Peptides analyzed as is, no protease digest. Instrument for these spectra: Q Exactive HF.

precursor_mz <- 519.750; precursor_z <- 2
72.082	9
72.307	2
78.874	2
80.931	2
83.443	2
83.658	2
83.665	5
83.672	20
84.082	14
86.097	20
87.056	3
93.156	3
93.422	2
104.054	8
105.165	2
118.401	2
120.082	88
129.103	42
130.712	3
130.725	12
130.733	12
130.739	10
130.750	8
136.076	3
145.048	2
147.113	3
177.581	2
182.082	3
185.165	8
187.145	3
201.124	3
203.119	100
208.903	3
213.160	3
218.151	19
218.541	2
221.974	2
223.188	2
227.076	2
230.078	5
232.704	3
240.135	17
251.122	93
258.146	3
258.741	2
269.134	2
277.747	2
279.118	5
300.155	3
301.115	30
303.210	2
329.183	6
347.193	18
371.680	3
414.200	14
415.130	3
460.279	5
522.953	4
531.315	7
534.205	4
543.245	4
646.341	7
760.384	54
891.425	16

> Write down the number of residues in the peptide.
Length: 9 residues.

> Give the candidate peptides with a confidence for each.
{"FMNDAIEKA": "99%"}

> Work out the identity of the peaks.
218.151 y(2)
347.193 y(3)
460.279 y(4)
531.315 y(5)
646.341 y(6)
760.384 y(7)
891.425 y(8)
279.118 b(2)
201.124 y(2)-NH3
329.183 y(3)-H2O
251.122 a(2)
230.078 int. ND
240.135 int. EK-H2O
258.146 int. EK
300.155 int. DAI
301.115 int. NDA
414.200 int. NDAI
84.082 imm. K-NH3
86.097 imm. L/I
87.056 imm. N
104.054 imm. M
120.082 imm. F

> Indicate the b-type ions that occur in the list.
b2.

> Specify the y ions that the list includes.
y2, y3, y4, y5, y6, y7 and y8.

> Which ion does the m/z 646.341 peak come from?
The ion at m/z 646.341 is y(6), corresponding to the last 6 residues (DAIEKA), charge 1+.